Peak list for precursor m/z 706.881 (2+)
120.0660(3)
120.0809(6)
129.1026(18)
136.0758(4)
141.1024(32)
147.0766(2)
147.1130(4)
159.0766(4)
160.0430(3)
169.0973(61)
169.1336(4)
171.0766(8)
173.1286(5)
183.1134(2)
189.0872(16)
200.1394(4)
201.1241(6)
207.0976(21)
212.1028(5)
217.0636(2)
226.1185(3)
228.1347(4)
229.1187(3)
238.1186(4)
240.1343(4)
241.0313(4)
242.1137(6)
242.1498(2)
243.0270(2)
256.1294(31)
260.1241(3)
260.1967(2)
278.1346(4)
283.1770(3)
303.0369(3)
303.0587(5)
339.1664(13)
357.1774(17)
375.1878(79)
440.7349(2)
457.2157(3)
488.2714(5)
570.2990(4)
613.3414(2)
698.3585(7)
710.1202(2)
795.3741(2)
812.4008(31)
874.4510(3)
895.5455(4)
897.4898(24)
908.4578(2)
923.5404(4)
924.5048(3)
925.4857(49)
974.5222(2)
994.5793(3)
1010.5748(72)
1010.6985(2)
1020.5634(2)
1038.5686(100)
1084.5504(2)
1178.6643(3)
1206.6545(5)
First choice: DGRGALQNIIPAST
Certainty: confident
Elemental formula: C59H101N19O21 | Intensity explained: 80% | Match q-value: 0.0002 | Source protein: Glyceraldehyde-3-phosphate dehydrogenase (GAPDH, P04406) | Measured neutral mass: 1411.747 Da | Cleavage: one end was not made by the enzyme | Order taken from the database: D1-A5
Fragment ions:
120.0660(3) <y1>
120.0809(6) <n/a>
129.1026(18) <n/a>
136.0758(4) <n/a>
141.1024(32) <internal-PA-CO>
147.0766(2) <n/a>
147.1130(4) <n/a>
159.0766(4) <internal-AS>
160.0430(3) <n/a>
169.0973(61) <internal-PA>
169.1336(4) <n/a>
171.0766(8) <n/a>
173.1286(5) <n/a>
183.1134(2) <n/a>
189.0872(16) <y2-H2O>
200.1394(4) <internal-NI-CO>
201.1241(6) <n/a>
207.0976(21) <y2>
212.1028(5) <n/a>
217.0636(2) <n/a>
226.1185(3) <n/a>
228.1347(4) <internal-NI>
229.1187(3) <n/a>
238.1186(4) <internal-PAS-H2O>
240.1343(4) <n/a>
241.0313(4) <n/a>
242.1137(6) <n/a>
242.1498(2) <internal-LQ>
243.0270(2) <n/a>
256.1294(31) <internal-PAS>
260.1241(3) <y3-H2O>
260.1967(2) <n/a>
278.1346(4) <y3>
283.1770(3) <n/a>
303.0369(3) <n/a>
303.0587(5) <n/a>
339.1664(13) <n/a>
357.1774(17) <y4-H2O>
375.1878(79) <y4>
440.7349(2) <n/a>
457.2157(3) <b5>
488.2714(5) <y5>
570.2990(4) <b6>
613.3414(2) <n/a>
698.3585(7) <b7>
710.1202(2) <n/a>
795.3741(2) <b8-NH3>
812.4008(31) <b8>
874.4510(3) <n/a>
895.5455(4) <n/a>
897.4898(24) <a9>
908.4578(2) <b9-NH3>
923.5404(4) <n/a>
924.5048(3) <n/a>
925.4857(49) <b9>
974.5222(2) <n/a>
994.5793(3) <n/a>
1010.5748(72) <a10>
1010.6985(2) <n/a>
1020.5634(2) <b10-H2O>
1038.5686(100) <b10>
1084.5504(2) <n/a>
1178.6643(3) <a12>
1206.6545(5) <b12>

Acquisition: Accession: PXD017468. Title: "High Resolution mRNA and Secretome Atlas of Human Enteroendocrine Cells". Sample origin: Homo sapiens. Sample conditions: material: organoid conditioned medium; treatment: forskolin; dose: 10 µM; time: 24 h secretion after 5 days differentiation; extract: 10 kDa filtrate, endogenous peptides. The proteins had been digested by trypsin. Setup: Q Exactive HF, HCD.